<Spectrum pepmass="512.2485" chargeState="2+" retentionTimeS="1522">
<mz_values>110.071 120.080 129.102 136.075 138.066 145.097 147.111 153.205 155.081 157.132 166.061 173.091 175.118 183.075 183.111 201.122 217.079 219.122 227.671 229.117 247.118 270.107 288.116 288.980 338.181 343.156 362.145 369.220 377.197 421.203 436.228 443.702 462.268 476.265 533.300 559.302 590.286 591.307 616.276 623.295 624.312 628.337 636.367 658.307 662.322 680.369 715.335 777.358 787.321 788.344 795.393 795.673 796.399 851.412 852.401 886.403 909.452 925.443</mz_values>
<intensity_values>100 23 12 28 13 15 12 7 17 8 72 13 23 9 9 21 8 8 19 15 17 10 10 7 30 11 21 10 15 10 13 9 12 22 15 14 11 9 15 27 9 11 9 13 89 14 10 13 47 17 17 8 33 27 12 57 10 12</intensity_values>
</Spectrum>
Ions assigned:
175.118  y1
377.197  y3
476.265  y4
623.295  y5
851.412  y7
173.091  b2
288.116  b3
559.302  y5-CH4SO
155.081  b2-H2O
270.107  b3-H2O
145.097  a2
Likeliest peptide: ATDLM[Oxidation]VAMR [0.99]
Mods: oxidation on M5; Calculated mass: 1022.4889 Da; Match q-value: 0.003; Protein's organism: Homo sapiens; Observed mass: 1022.482 Da; Order taken from the database: A1-T2, A7-M8

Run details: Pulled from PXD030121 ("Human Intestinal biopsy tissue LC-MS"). The sample was obtained from Homo sapiens. The sample: material: colon biopsy tissue; clinical group: severe ulcerative colitis; treatment: none (no infliximab history). Digestion: trypsin. Run on Orbitrap Exploris 480, fragmented with HCD.